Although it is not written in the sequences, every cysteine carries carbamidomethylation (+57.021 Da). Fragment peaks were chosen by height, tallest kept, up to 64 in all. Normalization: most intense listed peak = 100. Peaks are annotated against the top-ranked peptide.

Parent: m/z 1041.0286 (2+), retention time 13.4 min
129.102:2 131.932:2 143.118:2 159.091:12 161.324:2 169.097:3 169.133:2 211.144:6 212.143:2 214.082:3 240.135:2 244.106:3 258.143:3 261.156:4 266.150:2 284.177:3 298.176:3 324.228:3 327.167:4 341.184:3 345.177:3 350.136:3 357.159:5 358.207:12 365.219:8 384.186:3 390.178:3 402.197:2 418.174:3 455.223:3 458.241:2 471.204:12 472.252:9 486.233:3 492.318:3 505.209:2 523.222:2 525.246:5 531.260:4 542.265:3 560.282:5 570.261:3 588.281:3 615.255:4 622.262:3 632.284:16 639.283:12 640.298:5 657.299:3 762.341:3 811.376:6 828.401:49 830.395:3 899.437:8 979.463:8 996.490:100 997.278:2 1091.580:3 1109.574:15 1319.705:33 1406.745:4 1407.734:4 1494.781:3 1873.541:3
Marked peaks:
  129.102 y1-H2O
  143.118 a2
  159.091 imm W
  169.097 int PA
  211.144 int PL
  240.135 b3-H2O
  244.106 int GW
  258.143 b3
  261.156 y2
  266.150 int PAP
  298.176 int SPL
  324.228 int PLL
  327.167 b4-H2O
  341.184 y3-NH3
  345.177 b4
  357.159 int PVC
  358.207 y3
  365.219 int PAPV
  384.186 b5-H2O
  402.197 b5
  418.174 int SSGW
  455.223 y4-NH3
  471.204 int PVCN
  472.252 y4
  492.318 int PLLPA
  525.246 int PAPVC
  560.282 a6
  570.261 b6-H2O
  588.281 b6
  615.255 y5-NH3
  632.284 y5
  657.299 b7-H2O
  762.341 b8
  811.376 y7-NH3
  828.401 y7
  899.437 y8
  979.463 y9-NH3
  996.490 y9
  1109.574 y10
  1319.705 y12
  1406.745 y13
Sequence: GLSSGWSSPLLPAPVCNPNK
Certainty: firm, 99%
Other contenders: nothing close
Formula: C92H145N25O28S
Calculated mass: 2080.0412 Da
Intensity explained: 84%
Cleavages seen: 14 of 19
Stretches of unproven order: G1-S3, P9-L10, P14-V15, N19-K20

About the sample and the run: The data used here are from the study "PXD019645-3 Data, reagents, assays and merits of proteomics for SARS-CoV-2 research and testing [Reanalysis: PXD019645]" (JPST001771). Conditions of this sample: material: cells. Proteolytic enzyme: trypsin. The data come from Orbitrap Fusion Lumos.